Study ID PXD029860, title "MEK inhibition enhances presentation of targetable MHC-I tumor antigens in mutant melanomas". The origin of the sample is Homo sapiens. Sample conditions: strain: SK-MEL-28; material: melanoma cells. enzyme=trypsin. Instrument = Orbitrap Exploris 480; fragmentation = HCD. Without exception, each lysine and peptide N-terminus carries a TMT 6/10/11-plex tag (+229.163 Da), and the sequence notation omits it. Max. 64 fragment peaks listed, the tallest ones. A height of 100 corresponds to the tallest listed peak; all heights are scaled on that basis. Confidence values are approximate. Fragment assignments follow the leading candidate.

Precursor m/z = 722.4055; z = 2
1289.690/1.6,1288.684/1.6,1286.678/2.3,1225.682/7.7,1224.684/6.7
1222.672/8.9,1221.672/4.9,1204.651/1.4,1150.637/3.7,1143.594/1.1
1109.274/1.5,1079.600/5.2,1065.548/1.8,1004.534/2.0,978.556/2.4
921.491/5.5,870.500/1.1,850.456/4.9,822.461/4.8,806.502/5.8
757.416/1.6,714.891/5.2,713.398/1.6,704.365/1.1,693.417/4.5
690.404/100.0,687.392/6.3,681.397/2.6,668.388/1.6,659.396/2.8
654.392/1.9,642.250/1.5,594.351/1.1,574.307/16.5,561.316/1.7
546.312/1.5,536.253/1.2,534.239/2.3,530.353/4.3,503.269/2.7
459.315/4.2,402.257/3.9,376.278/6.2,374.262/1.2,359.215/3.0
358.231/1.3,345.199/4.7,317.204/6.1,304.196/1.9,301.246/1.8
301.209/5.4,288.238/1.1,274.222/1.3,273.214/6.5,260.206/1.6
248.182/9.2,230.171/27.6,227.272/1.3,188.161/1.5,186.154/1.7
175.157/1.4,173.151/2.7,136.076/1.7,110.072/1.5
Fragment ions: 376.278 y1 +K, 594.351 y3 +AM[+15.9949], 757.416 y4 +Y, 870.500 y5 +I, 1143.594 y8 +TGD, 301.209 b1 +A, 402.257 b2 +T, 574.307 b4 +GD, 687.392 b5 +I, 850.456 b6 +Y, 921.491 b7 +A, 459.315 y2-CH4SO, 530.353 y3-CH4SO, 693.417 y4-CH4SO, 806.502 y5-CH4SO, 978.556 y7-CH4SO, 1079.600 y8-CH4SO, 1004.534 b8-CH4SO, 273.214 a1, 374.262 a2, 546.312 a4, 659.396 a5, 822.461 a6, 690.404 prec-CH4SO²⁺, 713.398 prec-H2O²⁺, 136.076 imm Y, 230.171 intact tag
Interpretation: ATGDIYAM[+15.9949]K (secure)
Molecular formula: C58[13C]8H108N12[15N]2O19S | Error: +8.3 ppm | Bond coverage: 7 of 8 | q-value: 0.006 | Protein's organism: Homo sapiens | Precursor neutral mass: 1442.796 Da | Stretches of unproven order: G3-D4